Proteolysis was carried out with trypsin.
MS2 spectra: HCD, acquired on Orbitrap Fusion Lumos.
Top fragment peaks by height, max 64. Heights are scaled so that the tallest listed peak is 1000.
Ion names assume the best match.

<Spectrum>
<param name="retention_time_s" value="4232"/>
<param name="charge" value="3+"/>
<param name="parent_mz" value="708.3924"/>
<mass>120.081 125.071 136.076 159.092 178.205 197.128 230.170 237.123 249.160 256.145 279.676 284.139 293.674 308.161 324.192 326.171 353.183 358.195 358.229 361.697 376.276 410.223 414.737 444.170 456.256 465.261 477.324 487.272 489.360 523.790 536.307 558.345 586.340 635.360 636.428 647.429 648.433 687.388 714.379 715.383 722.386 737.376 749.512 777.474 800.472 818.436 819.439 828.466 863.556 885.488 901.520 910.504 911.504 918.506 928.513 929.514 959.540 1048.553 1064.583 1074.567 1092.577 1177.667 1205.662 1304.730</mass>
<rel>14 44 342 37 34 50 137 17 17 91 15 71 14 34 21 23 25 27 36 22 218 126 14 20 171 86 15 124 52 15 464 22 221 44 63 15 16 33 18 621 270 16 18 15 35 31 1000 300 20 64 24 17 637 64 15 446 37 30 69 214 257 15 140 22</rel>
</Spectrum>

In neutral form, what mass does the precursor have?
Result 2122.155 Da; calc: (m/z − 1.00728) × 3.

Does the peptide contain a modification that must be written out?
Yes. Reportable: a TMT 6/10/11-plex tag on the N-terminus, carbamidomethylation on C12 and a TMT 6/10/11-plex tag on K13.

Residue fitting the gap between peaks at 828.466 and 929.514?
Gap 101.048: threonine (T), residue mass 101.048.

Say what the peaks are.
136.076 → imm Y
159.092 → imm W
197.128 → VP internal
230.170 → tag ion
256.145 → PW-CO internal
284.139 → PW internal
353.183 → y3-NH3++
358.229 → b1
361.697 → y3++
376.276 → y1
410.223 → y4++
444.170 → PWC[Carbamidomethyl] internal
487.272 → b2
536.307 → y2
558.345 → a3
586.340 → b3
687.388 → a4
715.383 → b4
722.386 → y3
800.472 → a5
819.439 → y4
828.466 → b5
901.520 → a6
911.504 → b6-H2O
918.506 → y5
929.514 → b6
1064.583 → a7
1074.567 → b7-H2O
1092.577 → b7
1177.667 → a8
1205.662 → b8
1304.730 → b9

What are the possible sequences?
[TMT6plex]-QEVEITYLVPWC[Carbamidomethyl]K[TMT6plex]
ID confidence: 99%

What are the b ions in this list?
b1, b2, b3, b4, b5, b6, b7, b8 and b9.

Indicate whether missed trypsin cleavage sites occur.
There are none.

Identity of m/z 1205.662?
m/z 1205.662 is labelled b8, which refers to the first 8 residues (QEVEITYL), charge 1+.